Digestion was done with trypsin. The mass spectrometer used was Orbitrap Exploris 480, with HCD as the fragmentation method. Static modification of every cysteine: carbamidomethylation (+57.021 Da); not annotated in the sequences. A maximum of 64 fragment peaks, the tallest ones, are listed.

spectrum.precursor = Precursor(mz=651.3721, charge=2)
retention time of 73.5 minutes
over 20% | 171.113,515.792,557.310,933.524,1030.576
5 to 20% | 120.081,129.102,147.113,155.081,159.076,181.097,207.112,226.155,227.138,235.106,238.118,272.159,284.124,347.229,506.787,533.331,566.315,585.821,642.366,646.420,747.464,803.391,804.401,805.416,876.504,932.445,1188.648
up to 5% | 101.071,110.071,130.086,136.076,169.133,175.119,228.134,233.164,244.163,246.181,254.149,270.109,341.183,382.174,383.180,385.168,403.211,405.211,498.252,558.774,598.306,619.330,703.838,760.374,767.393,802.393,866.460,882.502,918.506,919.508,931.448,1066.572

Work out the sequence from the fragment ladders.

Taking the precursor at m/z 651.3721 with its charge of 2+, we get a neutral mass of 1300.730 Da.

For the y series, read from the C-terminus and start from water plus a proton (19.018):
y1 147.113: +128.095 = K
y2 246.181: +99.068 = V
y3 347.229: +101.048 = T
y5 533.331: +186.102 = possibly S + V (order not shown)
y7 747.464: +214.133 = possibly L/I + T (order not shown)
y8 876.504: +129.040 = E
y9 933.524: +57.020 = G
y10 1030.576: +97.052 = P
y12 1188.648: +158.072 = possibly A + S, or G + T (order not shown)
Between the last y ion and the whole peptide (MH+): 113.09 = L/I

b series, N-terminal end first, starting from the mass of a proton (1.007):
b2 171.113: +170.106 = possibly A + V, or G + L/I (order not shown)
b3 272.159: +101.046 = T

The complement of y 1188.648 lies 57.02 from b 171.113: G

Sequence with mass gaps: LGTPGE[214.133][186.102]TVK. Read L as L or I.

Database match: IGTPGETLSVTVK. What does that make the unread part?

Gap 214.133 -> TL (214.132)
Gap 186.102 -> SV (186.100)
The peptide's calculated mass is 1300.724 Da.

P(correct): 99%
Peak identities: 129.10 y1-H2O, 130.09 y1-NH3, 147.11 y1, 155.08 int(PG), 159.08 int(GT), 171.11 b2, 244.16 a3, 246.18 y2, 254.15 b3-H2O, 272.16 b3, 284.12 int(PGE), 347.23 y3, 498.25 int(PGETL), 506.79 y10-H2O++, 515.79 y10++, 533.33 y5, 557.31 y11-H2O++, 566.32 y11++, 585.82 y12-H2O++, 642.37 precursor-H2O++, 747.46 y7, 876.50 y8, 933.52 y9, 1030.58 y10, 1188.65 y12